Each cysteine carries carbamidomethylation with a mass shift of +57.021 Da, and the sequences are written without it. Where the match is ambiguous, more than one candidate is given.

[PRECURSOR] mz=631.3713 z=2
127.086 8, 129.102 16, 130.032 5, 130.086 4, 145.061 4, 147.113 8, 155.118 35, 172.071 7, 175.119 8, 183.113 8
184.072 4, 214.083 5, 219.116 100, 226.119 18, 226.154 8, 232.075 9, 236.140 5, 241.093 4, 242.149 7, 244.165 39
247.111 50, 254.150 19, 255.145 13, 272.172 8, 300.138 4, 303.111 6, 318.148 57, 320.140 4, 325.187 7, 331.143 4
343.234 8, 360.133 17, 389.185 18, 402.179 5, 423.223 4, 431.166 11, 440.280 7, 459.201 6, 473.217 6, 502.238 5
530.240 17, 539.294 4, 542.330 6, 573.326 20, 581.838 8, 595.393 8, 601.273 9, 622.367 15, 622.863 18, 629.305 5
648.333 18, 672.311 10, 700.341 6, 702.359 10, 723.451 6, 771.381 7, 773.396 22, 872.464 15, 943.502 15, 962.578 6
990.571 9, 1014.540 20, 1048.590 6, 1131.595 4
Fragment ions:
y1 175.12
a3 226.15
b3-H2O 236.14
b3 254.15
y2-NH3 255.15
y2 272.17
y7++ 440.28
b5 539.29
y10-NH3++ 573.33
y10++ 581.84
y5 595.39
precursor-H2O++ 622.37
precursor-NH3++ 622.86
y6 723.45
a9 962.58
b9 990.57
y9-NH3 1048.59
Proposed sequence: VPGERQPLLPR
Confidence: very strong
Alternatives: none in contention
Calculated monoisotopic mass: 1260.7303 Da | Error: -1.7 ppm | Explained intensity: 20% | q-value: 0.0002
Looks chimeric with: M[Oxidation]VAAVACAQVPK [z=2] - y1 147.11, y2 244.17, b2 247.11, b3 318.15, y3 343.23, b4 389.19, y5 542.33, y6 702.36, y7 773.40, y8 872.46, y9 943.50, y10 1014.54

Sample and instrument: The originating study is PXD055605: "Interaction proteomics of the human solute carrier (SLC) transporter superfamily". Sample species: Homo sapiens. Sample conditions: strain: HEK 293 Jump In T-REx; material: cells; genotype: overexpression of strep-HA-tagged SLC15A3; treatment: doxycycline induction; dose: 1 µg/mL doxycycline; time: 24 h induction; medium: high-glucose DMEM with 10% FBS; extract: StrepTactin affinity purification. The enzyme used for digestion was trypsin. Precursors were fragmented using HCD; instrument: Q Exactive.